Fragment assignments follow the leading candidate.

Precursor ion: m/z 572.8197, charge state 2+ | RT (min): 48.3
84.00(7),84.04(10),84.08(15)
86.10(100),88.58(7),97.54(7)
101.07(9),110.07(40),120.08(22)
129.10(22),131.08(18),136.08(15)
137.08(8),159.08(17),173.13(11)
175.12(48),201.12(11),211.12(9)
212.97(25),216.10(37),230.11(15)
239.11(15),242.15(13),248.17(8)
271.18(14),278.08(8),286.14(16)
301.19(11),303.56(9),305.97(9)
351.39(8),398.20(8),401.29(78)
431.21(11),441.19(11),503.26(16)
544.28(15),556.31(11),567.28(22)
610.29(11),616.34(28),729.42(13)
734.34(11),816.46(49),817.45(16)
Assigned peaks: 86.10 immonium L/I | 816.46 y7+ | 175.12 y1+ | 216.10 b3+ | 616.34 y5+ | 131.08 a2+ | 159.08 b2+ | 503.26 y4+ | 242.15 internal AGL | 84.04 immonium E-H2O | 101.07 immonium Q | 398.20 b5-H2O+
ID: SAGLSLLAQER
Estimated probability: 0.99
Modified residues: none; Molecular formula: C48H85N15O17; Calculated monoisotopic mass: 1143.6248 Da; Error: +0.1 ppm; Intensity explained: 41%; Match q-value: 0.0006; Source protein: N-terminal Xaa-Pro-Lys N-methyltransferase 1 (NTMT1, Q2T9N3); Observed mass: 1143.625 Da

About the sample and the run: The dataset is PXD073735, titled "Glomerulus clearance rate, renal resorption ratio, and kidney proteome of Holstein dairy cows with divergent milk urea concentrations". The sample under study is from Bos taurus. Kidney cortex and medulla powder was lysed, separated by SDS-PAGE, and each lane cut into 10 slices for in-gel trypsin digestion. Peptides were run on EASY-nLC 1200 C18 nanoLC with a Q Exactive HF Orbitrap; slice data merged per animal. Sample conditions: strain: German Holstein; material: kidney cortex and medulla; medium: total mixed ration, 15% crude protein. Proteins were digested with trypsin. Data were collected on Q Exactive HF.